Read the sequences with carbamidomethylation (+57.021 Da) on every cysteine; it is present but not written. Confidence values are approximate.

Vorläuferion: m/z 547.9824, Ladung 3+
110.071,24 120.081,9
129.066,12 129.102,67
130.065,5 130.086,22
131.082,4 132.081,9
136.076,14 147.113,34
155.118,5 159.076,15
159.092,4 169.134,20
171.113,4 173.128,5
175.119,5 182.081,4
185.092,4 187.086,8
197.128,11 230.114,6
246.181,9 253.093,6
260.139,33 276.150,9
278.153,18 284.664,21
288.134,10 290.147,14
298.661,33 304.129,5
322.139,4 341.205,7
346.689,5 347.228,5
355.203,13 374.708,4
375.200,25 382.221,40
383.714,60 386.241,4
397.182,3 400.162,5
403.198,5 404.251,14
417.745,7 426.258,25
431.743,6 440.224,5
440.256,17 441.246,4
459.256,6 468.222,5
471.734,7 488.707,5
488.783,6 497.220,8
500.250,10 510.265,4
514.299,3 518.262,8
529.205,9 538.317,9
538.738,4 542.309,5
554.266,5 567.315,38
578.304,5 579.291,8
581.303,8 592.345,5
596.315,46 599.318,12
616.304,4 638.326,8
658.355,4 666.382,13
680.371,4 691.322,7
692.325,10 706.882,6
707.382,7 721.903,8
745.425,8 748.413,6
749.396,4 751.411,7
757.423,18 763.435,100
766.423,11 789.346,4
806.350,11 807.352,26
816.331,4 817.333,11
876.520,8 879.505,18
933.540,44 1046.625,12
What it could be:
#1 KAGTTHLGLPVYGTVK (confidence 0.99)
Elemental formula: C75H124N20O21 | Calculated mass: 1640.9250 Da | Mass error: +0.2 ppm | Intensity explained: 69% | Bond coverage: 13 of 15 | Protein: Succinate--CoA ligase [ADP-forming] subunit alpha, mitochondrial (A0A0F7SM56) | Taxon: Phaffia rhodozyma | Measured neutral mass: 1640.925 Da | Stretches of unproven order: G3-T5
Annotated peaks: 147.113 y1, 246.181 y2, 347.228 y3, 404.251 y4, 567.315 y5, 666.382 y6, 763.435 y7, 382.221 y7(2+), 876.520 y8, 933.540 y9, 1046.625 y10, 592.345 y11(2+), 721.903 y14(2+), 757.423 y15(2+), 459.256 b5, 596.315 b6, 298.661 b6(2+), 355.203 b7(2+), 766.423 b8, 383.714 b8(2+), 879.505 b9, 440.256 b9(2+), 488.783 b10(2+), 538.317 b11(2+), 748.413 b15(2+), 129.102 y1-H2O, 130.086 y1-NH3, 386.241 y4-H2O, 745.425 y7-H2O, 120.081 b3-H2O(2+), 441.246 b5-H2O, 578.304 b6-H2O, 579.291 b6-NH3, 290.147 b6-NH3(2+), 346.689 b7-NH3(2+), 749.396 b8-NH3, 374.708 b8-H2O(2+), 375.200 b8-NH3(2+), 431.743 b9-NH3(2+), 542.309 precursor-NH3(3+), 129.066 internal AG, 131.082 internal GT-CO, 159.076 internal GT, 169.134 internal PV-CO, 171.113 internal LG, 197.128 internal PV, 230.114 internal AGT, 304.129 internal YGT-H2O, 322.139 internal YGT, 397.182 internal GTTH, 518.262 internal PVYGT, 110.071 H immonium, 136.076 Y immonium
Probably co-isolated: TWDHFEMK (2+, m/z 547.24): 278.153 y2, 288.134 b2, 554.266 y4, 691.322 y5, 806.350 y6, 816.331 b6

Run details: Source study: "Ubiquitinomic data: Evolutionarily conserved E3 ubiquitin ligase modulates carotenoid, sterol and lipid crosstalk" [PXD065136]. The specimen is from Phaffia rhodozyma. Sample conditions: strain: CBS 6938; genotype: wild type; material: cells; time: 12 h culture; extract: K-ε-GG ubiquitin remnant peptide enrichment. Digestion protease: trypsin. Instrument: Q Exactive HF-X, HCD.